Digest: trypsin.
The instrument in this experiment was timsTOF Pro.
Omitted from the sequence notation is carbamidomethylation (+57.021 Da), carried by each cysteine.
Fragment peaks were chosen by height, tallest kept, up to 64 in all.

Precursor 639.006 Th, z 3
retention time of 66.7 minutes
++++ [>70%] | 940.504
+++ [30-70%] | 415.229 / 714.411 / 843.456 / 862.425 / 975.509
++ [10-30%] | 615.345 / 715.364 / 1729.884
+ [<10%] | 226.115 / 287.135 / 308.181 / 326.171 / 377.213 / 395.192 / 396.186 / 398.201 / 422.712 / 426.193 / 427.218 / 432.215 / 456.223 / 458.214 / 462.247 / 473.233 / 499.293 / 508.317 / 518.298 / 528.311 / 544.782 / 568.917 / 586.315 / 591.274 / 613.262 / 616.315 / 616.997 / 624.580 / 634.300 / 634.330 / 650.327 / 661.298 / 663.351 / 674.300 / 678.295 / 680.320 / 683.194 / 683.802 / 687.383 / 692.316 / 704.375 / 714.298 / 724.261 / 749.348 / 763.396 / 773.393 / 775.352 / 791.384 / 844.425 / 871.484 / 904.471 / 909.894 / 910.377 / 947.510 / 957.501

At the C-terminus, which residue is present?
Lysine, i.e. K.

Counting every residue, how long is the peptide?
Residue count: 18.

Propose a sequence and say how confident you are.
ALSADKEFIPEVSLPGNK
Chance of being right: 0.99

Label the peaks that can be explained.
326.171 [PEV internal], 398.201 [y4-NH3], 415.229 [y4], 422.712 [b8-H2O^2], 462.247 [y9-NH3^2], 518.298 [y10-H2O^2], 528.311 [y5], 586.315 [b6], 615.345 [y6], 714.411 [y7], 715.364 [b7], 843.456 [y8], 844.425 [b8-H2O], 862.425 [b8], 940.504 [y9], 947.510 [a9], 957.501 [b9-H2O], 975.509 [b9]

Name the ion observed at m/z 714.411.
The signal at m/z 714.411 is annotated y7: the last 7 residues (VSLPGNK), charge 1+.

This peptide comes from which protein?
Prothrombin (f2, A0A8C9Y2Z2, Sander lucioperca), residues 251 to 268.